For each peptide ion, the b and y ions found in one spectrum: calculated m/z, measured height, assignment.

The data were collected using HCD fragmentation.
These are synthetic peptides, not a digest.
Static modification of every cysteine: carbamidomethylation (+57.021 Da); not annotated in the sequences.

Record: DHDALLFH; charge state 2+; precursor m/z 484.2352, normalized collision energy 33
812.394	2 (b_7)
715.377	12 (y_6)
665.325	16 (b_6)
600.350	5 (y_5)
552.241	33 (b_5)
529.313	3 (y_4)
439.157	30 (b_4)
426.722	10 (y_7^2)
416.229	7 (y_3)
368.120	19 (b_3)
303.145	30 (y_2)
253.093	54 (b_2)
156.077	100 (y_1)

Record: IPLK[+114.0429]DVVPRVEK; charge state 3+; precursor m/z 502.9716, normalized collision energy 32
1183.679	8 (y_9)
941.541	20 (y_8)
879.530	2 (b_7)
826.515	10 (y_7)
780.461	12 (b_6)
727.446	15 (y_6)
697.412	83 (y_11^2)
681.393	8 (b_5)
680.901	4 (b_11^2)
648.885	23 (y_10^2)
628.378	100 (y_5)
592.343	24 (y_9^2)
566.846	1 (b_9^2)
531.325	2 (y_4)
471.274	4 (y_8^2)
413.761	5 (y_7^2)
364.227	3 (y_6^2)
314.692	11 (y_5^2)
276.155	1 (y_2)
211.144	11 (b_2)
147.113	7 (y_1)

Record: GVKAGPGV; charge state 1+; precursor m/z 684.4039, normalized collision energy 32
627.382	2 (y_7)
567.325	9 (b_7)
528.314	72 (y_6)
510.303	13 (b_6)
413.251	95 (b_5)
400.219	31 (y_5)
356.229	100 (b_4)
329.182	37 (y_4)
285.192	13 (b_3)
272.160	64 (y_3)
175.108	2 (y_2)
157.097	4 (b_2)

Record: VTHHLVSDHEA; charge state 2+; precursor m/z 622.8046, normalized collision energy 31
1044.486	10 (y_9)
1026.512	9 (b_9)
907.427	58 (y_8)
889.453	41 (b_8)
770.368	40 (y_7)
687.394	22 (b_6)
657.284	25 (y_6)
588.325	22 (b_5)
578.281	87 (b_10^2)
573.270	32 (y_10^2)
558.215	27 (y_5)
522.747	100 (y_9^2)
513.759	56 (b_9^2)
475.241	24 (b_4)
454.217	15 (y_8^2)
445.230	11 (b_8^2)
356.156	24 (y_3)
338.182	44 (b_3)
219.098	6 (y_2)

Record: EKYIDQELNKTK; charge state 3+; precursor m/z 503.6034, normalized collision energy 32
1088.595	4 (y_9)
975.511	45 (y_8)
906.420	9 (b_7)
777.378	5 (b_6)
732.425	51 (y_6)
690.380	12 (y_11^2)
649.319	22 (b_5)
626.333	100 (y_10^2)
603.382	87 (y_5)
544.801	35 (y_9^2)
534.292	6 (b_4)
490.298	83 (y_4)
488.259	46 (y_8^2)
430.745	18 (y_7^2)
421.208	22 (b_3)
376.255	27 (y_3)
302.195	17 (y_5^2)
258.145	14 (b_2)
248.160	41 (y_2)
245.653	5 (y_4^2)
147.113	46 (y_1)

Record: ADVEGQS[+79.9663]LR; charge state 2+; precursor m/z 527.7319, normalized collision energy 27
868.392	22 (y_7)
769.324	45 (y_6)
640.281	100 (y_5)
455.201	13 (y_3)
434.700	14 (y_7^2)
415.182	14 (b_4)
385.166	7 (y_6^2)
292.134	12 (y_4^2)
288.203	18 (y_2)
286.140	30 (b_3)
187.071	28 (b_2)
175.119	35 (y_1)

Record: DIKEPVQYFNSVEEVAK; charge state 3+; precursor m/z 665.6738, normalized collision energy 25
1313.637	3 (y_11)
1185.579	33 (y_10)
1120.567	4 (b_9)
1022.515	39 (y_9)
973.499	34 (b_8)
883.952	28 (y_15^2)
875.447	100 (y_8)
839.902	1 (b_14^2)
819.904	1 (y_14^2)
810.436	58 (b_7)
775.380	1 (b_13^2)
761.404	47 (y_7)
755.383	5 (y_13^2)
682.377	41 (b_6)
674.372	26 (y_6)
661.325	7 (b_11^2)
657.322	5 (y_11^2)
617.809	3 (b_10^2)
593.293	9 (y_10^2)
583.309	12 (b_5)
575.304	26 (y_5)
560.787	6 (b_9^2)
511.761	9 (y_9^2)
487.253	29 (b_8^2)
486.256	14 (b_4)
446.261	8 (y_4)
438.227	4 (y_8^2)
405.721	33 (b_7^2)
381.206	1 (y_7^2)
357.213	4 (b_3)
341.692	4 (b_6^2)
337.690	1 (y_6^2)
317.218	5 (y_3)
292.158	4 (b_5^2)
229.118	17 (b_2)
218.150	11 (y_2)
147.113	5 (y_1)

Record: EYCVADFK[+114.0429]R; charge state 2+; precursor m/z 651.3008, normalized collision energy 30
1009.488	40 (y_7)
849.458	47 (y_6)
750.389	100 (y_5)
679.352	34 (y_4)
586.779	2 (y_8^2)
564.325	22 (y_3)
552.212	2 (b_4)
505.248	8 (y_7^2)
453.144	14 (b_3)
417.257	8 (y_2)
293.113	7 (b_2)
175.119	14 (y_1)

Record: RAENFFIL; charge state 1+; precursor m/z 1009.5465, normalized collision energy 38
878.452	23 (b_7)
765.368	40 (b_6)
618.299	19 (b_5)
471.231	38 (b_4)
357.188	100 (b_3)
228.146	21 (b_2)

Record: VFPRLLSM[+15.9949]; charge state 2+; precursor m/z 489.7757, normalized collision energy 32
879.476	4 (y_7)
813.498	3 (b_7)
732.407	100 (y_6)
726.466	9 (b_6)
635.354	4 (y_5)
613.382	4 (b_5)
366.707	12 (y_6^2)
253.085	16 (y_2)
247.144	10 (b_2)
166.053	39 (y_1)